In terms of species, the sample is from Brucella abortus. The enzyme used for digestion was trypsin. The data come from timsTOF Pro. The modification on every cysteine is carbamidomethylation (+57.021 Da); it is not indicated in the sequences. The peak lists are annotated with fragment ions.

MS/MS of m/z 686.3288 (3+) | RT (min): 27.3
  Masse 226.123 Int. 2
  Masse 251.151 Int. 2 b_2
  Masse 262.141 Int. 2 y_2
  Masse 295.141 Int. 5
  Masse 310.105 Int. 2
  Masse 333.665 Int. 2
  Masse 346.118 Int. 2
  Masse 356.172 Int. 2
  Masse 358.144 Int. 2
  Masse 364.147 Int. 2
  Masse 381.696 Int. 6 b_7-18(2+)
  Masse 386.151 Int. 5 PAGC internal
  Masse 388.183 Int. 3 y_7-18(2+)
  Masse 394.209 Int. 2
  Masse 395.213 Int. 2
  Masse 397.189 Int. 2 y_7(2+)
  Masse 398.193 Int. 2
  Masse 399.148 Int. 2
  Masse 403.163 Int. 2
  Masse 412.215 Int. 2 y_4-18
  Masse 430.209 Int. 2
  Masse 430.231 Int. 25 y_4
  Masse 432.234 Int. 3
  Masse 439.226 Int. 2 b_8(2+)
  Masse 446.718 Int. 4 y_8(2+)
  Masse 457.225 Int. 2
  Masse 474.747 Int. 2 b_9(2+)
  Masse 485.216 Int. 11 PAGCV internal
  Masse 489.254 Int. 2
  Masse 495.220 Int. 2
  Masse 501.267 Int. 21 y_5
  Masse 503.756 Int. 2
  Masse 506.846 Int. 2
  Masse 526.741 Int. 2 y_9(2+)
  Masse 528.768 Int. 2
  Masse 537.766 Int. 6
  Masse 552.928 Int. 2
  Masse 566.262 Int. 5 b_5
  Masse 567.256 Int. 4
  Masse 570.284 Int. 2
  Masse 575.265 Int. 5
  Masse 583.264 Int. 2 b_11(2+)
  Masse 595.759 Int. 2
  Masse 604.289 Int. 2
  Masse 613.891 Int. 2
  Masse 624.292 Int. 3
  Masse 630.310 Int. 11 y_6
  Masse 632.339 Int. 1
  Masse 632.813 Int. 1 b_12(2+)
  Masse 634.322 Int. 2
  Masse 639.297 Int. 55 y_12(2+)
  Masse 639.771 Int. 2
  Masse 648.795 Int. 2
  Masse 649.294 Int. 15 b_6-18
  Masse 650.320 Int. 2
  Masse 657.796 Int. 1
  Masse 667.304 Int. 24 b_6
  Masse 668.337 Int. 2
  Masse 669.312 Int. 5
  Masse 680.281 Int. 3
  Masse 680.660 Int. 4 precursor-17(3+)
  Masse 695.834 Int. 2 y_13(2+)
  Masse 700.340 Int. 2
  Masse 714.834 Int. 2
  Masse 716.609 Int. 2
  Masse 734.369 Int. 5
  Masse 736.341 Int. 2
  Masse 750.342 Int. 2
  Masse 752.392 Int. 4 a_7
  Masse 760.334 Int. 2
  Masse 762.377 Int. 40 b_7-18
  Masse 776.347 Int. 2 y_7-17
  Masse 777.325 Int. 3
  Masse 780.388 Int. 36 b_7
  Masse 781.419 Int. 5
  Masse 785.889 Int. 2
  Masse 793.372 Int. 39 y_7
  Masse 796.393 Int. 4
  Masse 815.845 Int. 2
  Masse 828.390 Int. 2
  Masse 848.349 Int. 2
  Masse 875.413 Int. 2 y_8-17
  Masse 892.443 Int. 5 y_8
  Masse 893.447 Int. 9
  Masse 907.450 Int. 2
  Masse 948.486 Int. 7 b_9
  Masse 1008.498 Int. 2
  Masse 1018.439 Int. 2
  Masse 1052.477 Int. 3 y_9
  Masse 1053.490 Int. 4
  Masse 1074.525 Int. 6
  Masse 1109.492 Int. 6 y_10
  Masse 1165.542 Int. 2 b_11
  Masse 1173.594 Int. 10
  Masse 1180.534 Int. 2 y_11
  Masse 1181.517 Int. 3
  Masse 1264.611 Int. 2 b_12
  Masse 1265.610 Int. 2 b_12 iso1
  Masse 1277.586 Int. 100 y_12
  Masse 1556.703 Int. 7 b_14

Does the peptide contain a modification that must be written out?
No, there is none to report.

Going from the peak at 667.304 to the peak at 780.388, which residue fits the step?
Subtraction gives 113.084, which matches the residue mass of leucine or isoleucine (L/I) (113.084).

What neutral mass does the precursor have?
By the relation M = (m/z − 1.00728) × 3, M is 2055.965 Da.

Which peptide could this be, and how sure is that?
LHADETIPAGCVYEAPADK
Estimated confidence: 0.99

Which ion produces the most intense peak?
You are looking at y_12 at m/z 1277.586, which corresponds to the last 12 residues (PAGCVYEAPADK), charge 1+.

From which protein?
Zinc finger CHCC-type domain-containing protein (BruAb1_0764, Q57E02), residues 64 to 82.